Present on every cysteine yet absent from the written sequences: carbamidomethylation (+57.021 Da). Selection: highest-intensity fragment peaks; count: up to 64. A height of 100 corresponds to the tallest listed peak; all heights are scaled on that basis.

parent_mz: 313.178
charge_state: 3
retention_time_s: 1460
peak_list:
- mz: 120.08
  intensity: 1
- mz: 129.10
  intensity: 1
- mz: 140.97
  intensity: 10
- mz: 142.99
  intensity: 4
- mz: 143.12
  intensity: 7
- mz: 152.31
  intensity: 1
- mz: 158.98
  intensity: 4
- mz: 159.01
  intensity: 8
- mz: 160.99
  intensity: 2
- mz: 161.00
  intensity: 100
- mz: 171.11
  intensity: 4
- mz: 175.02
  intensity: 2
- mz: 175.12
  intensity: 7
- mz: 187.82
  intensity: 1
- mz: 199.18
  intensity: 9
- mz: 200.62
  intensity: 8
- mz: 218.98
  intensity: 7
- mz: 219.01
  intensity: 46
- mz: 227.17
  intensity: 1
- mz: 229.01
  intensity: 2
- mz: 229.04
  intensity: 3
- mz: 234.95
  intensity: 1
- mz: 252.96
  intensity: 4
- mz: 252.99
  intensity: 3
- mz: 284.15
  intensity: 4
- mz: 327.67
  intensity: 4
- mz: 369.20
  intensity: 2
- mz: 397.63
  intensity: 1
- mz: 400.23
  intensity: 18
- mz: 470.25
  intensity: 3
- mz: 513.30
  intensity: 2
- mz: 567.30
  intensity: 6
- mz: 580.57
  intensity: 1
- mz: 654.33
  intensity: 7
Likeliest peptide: IGISPTGHR 99%
PTMs: none; Cleavages seen: 6 of 8; Order taken from the database: I1-G2, G7-H8
Annotation: 143.12 = a2+, 171.11 = b2+, 175.12 = y1+, 284.15 = y5++, 327.67 = y6++, 369.20 = y3+, 470.25 = y4+, 567.30 = y5+, 654.33 = y6+

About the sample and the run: In terms of species, the sample is from Homo sapiens. Experimental condition: material: frontal cortex; clinical group: Alzheimer's disease. Proteins were subjected to digestion with trypsin. Mass spectrometer: Orbitrap Eclipse. Fragmentation method: HCD.